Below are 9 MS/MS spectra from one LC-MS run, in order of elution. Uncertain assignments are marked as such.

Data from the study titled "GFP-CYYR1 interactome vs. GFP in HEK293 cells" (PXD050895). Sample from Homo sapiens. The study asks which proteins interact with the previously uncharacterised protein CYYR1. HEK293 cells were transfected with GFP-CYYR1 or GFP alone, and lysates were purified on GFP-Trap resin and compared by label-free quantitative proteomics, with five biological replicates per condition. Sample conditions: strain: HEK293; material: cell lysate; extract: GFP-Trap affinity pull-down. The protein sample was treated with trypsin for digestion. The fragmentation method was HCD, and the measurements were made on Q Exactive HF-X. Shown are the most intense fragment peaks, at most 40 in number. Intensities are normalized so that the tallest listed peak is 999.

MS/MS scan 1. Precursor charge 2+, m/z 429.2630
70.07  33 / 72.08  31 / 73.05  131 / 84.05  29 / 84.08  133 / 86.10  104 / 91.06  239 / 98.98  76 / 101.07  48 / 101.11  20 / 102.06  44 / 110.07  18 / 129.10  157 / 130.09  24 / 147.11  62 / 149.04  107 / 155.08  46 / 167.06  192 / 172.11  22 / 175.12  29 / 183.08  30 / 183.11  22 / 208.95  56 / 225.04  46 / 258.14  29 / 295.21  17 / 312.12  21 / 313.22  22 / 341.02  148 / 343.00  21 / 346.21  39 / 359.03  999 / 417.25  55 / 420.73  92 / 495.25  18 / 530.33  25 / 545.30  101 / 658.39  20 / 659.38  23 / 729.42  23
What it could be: {"KAIPSSVR": "good"}
Species: Homo sapiens
Marked peaks:
70.07 imm P
72.08 imm V
84.08 imm K-NH3
86.10 imm L/I
101.11 a1
175.12 y1
183.11 b2-NH3
295.21 b3-H2O
313.22 b3
545.30 y5
658.39 y6
729.42 y7

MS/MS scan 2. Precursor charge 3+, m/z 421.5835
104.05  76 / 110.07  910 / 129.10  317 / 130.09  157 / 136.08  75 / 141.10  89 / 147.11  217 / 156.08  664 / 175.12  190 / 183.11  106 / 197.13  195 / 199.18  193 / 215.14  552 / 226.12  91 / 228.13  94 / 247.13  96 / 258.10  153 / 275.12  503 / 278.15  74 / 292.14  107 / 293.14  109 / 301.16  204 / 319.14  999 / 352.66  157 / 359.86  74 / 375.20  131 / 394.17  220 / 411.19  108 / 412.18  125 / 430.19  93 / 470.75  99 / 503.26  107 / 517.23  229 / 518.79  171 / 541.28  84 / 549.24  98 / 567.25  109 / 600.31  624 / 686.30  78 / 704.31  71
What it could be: {"ILPNYHHLKK": "tentative"}
Marked peaks:
110.07 imm H
129.10 y1-H2O
130.09 y1-NH3
136.08 imm Y
147.11 y1
199.18 a2
518.79 y8++

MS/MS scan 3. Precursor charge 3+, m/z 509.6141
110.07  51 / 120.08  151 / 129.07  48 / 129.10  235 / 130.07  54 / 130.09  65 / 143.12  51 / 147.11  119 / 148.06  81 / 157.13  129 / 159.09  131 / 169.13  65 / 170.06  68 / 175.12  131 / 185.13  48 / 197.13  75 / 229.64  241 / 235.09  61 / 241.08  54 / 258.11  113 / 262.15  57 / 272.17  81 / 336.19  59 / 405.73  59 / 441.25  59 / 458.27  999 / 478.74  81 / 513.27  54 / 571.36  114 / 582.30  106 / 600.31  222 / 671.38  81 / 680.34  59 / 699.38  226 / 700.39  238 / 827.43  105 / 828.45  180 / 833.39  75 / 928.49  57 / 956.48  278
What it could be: {"SKNKLEVTVESHR": "good"}
Species: Homo sapiens
Marked peaks:
110.07 imm H
175.12 y1
229.64 b4++
441.25 b4-NH3
458.27 b4
478.74 y8++
700.39 b6
827.43 y7
956.48 y8

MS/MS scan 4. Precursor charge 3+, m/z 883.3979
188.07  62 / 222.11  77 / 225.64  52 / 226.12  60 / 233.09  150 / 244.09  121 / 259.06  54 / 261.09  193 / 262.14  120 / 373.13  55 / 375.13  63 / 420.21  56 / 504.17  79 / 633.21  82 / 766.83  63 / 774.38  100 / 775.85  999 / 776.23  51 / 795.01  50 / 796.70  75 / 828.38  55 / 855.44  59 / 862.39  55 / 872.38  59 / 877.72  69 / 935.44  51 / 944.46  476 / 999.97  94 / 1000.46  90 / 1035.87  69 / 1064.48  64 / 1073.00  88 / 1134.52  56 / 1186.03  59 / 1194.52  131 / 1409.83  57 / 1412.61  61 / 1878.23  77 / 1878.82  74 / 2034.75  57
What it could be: {"MENEEQPQDERKPEVTCTLEDK": "good"}
Species: Homo sapiens
Marked peaks:
233.09 a2
261.09 b2
262.14 y2
373.13 internal ENE
375.13 b3
504.17 b4
633.21 b5
774.38 y13++
796.70 y20+++
877.72 p-NH3+++
935.44 y16-H2O++
944.46 y16++
999.97 y17-NH3++
1064.48 y18-NH3++
1073.00 y18++
1134.52 y10
1186.03 y20-NH3++
1194.52 y20++

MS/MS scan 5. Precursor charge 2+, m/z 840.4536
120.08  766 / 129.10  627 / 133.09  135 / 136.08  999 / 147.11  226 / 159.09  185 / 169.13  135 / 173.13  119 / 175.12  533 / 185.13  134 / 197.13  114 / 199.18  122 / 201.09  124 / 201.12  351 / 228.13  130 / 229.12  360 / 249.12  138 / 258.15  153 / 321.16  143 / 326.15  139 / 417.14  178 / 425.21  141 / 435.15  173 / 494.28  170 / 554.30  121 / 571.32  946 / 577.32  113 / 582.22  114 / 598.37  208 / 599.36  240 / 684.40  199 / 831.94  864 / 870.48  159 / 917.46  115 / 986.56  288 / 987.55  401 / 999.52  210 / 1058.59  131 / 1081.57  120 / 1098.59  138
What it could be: {"RGEIWQFLALQYR": "tentative"}
Marked peaks:
120.08 imm F
136.08 imm Y
159.09 imm W
175.12 y1
321.16 y2-NH3
326.15 b3-NH3
831.94 p-NH3++
917.46 b7

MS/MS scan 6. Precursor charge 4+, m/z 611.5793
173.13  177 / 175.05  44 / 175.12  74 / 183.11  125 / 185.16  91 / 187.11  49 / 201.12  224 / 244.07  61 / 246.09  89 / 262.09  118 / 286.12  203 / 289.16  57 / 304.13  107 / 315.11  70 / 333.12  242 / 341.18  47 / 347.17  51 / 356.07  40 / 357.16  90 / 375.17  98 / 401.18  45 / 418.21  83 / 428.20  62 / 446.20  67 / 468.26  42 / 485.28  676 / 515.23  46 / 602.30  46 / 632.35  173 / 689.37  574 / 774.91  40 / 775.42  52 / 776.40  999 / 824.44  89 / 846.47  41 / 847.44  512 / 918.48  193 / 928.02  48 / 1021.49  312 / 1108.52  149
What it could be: {"VLNMMPEEKLVEALAAATEKQK": "tentative"}
Marked peaks:
185.16 a2
775.42 y7
846.47 y8
928.02 y17++

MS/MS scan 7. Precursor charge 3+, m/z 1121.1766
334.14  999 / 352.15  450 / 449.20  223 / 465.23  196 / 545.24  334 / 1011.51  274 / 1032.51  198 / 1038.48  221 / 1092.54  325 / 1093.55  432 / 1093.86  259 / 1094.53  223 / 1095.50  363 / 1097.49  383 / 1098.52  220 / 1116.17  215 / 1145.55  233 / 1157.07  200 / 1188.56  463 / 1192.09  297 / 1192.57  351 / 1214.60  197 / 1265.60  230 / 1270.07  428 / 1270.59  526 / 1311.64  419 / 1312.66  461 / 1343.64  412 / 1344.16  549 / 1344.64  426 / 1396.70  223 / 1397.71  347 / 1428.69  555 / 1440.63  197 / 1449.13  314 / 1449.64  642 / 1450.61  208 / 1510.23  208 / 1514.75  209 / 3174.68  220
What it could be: {"STYLGDWYSVNWMEDSDVEDLTKETLHK": "good"}
Species: Homo sapiens
Marked peaks:
334.14 b3-H2O
352.15 b3
449.20 internal YLGD
465.23 b4
1038.48 y17++
1095.50 y18++
1188.56 y20++
1270.07 y21++
1440.63 y24-NH3++
1449.13 y24++
1449.64 y24++ isotope
1514.75 y13

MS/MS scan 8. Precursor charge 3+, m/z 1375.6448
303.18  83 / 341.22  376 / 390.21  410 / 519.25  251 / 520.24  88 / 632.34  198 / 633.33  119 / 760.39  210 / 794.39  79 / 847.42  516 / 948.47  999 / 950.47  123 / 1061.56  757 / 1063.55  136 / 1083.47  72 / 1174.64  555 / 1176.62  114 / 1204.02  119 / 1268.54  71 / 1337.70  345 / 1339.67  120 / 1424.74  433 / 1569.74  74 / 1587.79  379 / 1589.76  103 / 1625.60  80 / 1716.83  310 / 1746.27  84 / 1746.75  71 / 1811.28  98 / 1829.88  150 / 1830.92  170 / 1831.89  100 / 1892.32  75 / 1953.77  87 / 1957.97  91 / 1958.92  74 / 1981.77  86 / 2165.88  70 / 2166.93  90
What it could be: {"IVQYECEGDTCQEEKIDALQLEYSYLLTSQLESQR": "good"}
Species: Homo sapiens
Marked peaks:
303.18 y2
341.22 b3
390.21 y3
519.25 y4
632.34 y5
633.33 b5
760.39 y6
794.39 y13++
847.42 y7
948.47 y8
1061.56 y9
1174.64 y10
1176.62 y20-H2O++
1337.70 y11
1424.74 y12
1587.79 y13
1716.83 y14
1957.97 y16

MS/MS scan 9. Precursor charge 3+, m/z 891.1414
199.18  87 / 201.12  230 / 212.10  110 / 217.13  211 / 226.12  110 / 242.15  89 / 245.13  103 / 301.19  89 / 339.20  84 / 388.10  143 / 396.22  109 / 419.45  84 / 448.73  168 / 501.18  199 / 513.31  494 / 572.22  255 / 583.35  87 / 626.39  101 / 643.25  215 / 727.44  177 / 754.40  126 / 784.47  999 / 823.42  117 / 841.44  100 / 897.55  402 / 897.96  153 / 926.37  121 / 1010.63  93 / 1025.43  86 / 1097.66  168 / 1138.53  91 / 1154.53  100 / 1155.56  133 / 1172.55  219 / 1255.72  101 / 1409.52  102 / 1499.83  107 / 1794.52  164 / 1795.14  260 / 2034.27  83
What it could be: {"GPLQTASVSPSM(+15.99)PFSASLLGTLPIGAR": "good"}
Species: Homo sapiens
Marked peaks:
201.12 internal SL
217.13 internal PF-CO
242.15 internal LQ
245.13 internal PF
339.20 internal PLQ
396.22 b4
513.31 y5
626.39 y6
727.44 y7
754.40 b8
784.47 y8
823.42 b9-H2O
841.44 b9
897.55 y9
1010.63 y10
1097.66 y11
1154.53 b12-H2O
1155.56 b12-NH3
1172.55 b12
1255.72 y13
1499.83 y15